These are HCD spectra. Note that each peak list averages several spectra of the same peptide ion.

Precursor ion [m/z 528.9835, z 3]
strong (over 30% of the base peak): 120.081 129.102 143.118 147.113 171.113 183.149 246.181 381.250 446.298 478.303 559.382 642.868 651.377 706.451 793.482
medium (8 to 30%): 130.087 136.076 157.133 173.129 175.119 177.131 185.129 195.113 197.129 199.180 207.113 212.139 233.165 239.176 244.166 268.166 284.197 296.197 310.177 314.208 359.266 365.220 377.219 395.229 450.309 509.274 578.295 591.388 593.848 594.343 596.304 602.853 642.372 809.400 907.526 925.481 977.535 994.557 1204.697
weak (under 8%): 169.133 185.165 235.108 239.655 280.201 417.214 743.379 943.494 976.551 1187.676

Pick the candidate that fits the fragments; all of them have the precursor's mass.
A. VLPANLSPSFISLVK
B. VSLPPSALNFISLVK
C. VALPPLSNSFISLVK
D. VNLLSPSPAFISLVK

Best fit: C

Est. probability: 0.99
What each peak is: 120.081 = immonium F, 129.102 = y1-H2O, 130.087 = y1-NH3, 143.118 = a2, 147.113 = y1, 157.133 = internal-AL-CO, 171.113 = b2, 185.129 = internal-AL, 195.113 = internal-PP, 207.113 = internal-SF-CO, 235.108 = internal-SF, 246.181 = y2, 284.197 = b3, 296.197 = internal-ISL-H2O, 314.208 = internal-ISL, 359.266 = y3, 381.250 = b4, 395.229 = internal-PPLS, 446.298 = y4, 450.309 = a5, 478.303 = b5, 509.274 = internal-PPLSN, 559.382 = y5, 591.388 = b6, 593.848 = y11-H2O++, 594.343 = y11-NH3++, 596.304 = internal-PPLSNS, 602.853 = y11++, 642.372 = y12-H2O++, 642.868 = y12-NH3++, 651.377 = y12++, 706.451 = y6, 793.482 = y7, 907.526 = y8, 976.551 = y9-H2O, 977.535 = y9-NH3, 994.557 = y9, 1187.676 = y11-NH3, 1204.697 = y11